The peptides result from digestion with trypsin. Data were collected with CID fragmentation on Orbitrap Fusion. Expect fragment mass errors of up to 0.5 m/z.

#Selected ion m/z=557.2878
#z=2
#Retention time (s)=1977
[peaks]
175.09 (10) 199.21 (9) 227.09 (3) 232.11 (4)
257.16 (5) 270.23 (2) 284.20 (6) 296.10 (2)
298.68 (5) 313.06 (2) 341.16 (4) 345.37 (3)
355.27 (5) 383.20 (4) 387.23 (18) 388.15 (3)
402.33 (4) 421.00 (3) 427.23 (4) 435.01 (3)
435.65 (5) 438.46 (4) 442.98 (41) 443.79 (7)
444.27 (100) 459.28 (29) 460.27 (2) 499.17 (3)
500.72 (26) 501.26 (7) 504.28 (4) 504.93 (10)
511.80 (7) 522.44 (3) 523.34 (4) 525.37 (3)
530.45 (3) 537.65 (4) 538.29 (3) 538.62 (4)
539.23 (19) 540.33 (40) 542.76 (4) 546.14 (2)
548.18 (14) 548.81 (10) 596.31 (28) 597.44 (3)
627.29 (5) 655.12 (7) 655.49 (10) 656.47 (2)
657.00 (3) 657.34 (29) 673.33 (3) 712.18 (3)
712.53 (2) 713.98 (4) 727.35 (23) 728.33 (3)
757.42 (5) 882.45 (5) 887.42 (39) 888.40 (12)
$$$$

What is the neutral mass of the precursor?
Mass (neutral) 1112.561 Da, computed as (m/z − 1.00728) × 2.

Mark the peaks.
444.27 y8(2+)
887.42 y8
459.28 y5
596.31 y6
500.72 y9(2+)
727.35 y7
387.23 b3
548.18 prec-H2O(2+)
888.40 y8 iso1
175.09 y1
199.21 a2
298.68 y6(2+)
882.45 b8
627.29 a5
402.33 y4
232.11 y2
227.09 b2
597.44 y6 iso1
345.37 y3
388.15 b3 iso1
728.33 y7 iso1
460.27 y5 iso1

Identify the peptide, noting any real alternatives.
{"IIC[Carbamidomethyl]MHGGIGR": "99%"}